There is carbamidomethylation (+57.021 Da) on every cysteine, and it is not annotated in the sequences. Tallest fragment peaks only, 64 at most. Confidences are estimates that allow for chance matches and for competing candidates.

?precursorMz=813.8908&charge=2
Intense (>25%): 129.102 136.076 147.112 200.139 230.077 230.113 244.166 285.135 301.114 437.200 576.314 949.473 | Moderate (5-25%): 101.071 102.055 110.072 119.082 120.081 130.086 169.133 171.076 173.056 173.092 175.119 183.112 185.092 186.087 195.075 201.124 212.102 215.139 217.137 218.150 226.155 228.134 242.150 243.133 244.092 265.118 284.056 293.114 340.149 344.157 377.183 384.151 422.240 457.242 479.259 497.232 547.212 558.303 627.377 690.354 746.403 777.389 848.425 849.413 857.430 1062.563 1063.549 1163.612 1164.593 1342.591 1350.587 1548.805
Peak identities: 147.112 y1 +K, 218.150 y2 +A, 422.240 y4 +GF, 479.259 y5 +G, 576.314 y6 +P, 690.354 y7 +N, 777.389 y8 +S, 848.425 y9 +A, 949.473 y10 +T, 1062.563 y11 +L, 1163.612 y12 +T, 173.056 b2 +DG, 230.077 b3 +G, 301.114 b4 +A, 129.102 y1-H2O, 130.086 y1-NH3, 200.139 y2-H2O, 201.124 y2-NH3, 547.212 b6-H2O, 173.092 int TA, 186.087 int GGA, 212.102 int NP, 215.139 int TL, 265.118 int YT, 120.081 immonium F, 136.076 immonium Y
Rank 1: DGGAYTLTASNPGGFAK
Posterior probability: 0.99
PTMs: none; Elemental formula: C71H107N19O25; Mass error: -0.9 ppm; Share of listed intensity explained: 52%; Cleavages seen: 14 of 16; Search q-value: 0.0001; Protein: Titin isoform X1 (ttn.2, A0AC58GHF7); Position in protein: 20227-20243; Stretches of unproven order: D1-G2, G14-F15

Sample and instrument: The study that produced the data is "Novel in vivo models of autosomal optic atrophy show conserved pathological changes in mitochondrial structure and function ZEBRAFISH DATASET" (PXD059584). The sample was prepared from Danio rerio. Sample conditions: material: larval heads. Peptides were produced with trypsin as the protease. Data were collected on Q Exactive. Where isotope peaks gave a fragment's charge, it was converted to its singly charged m/z.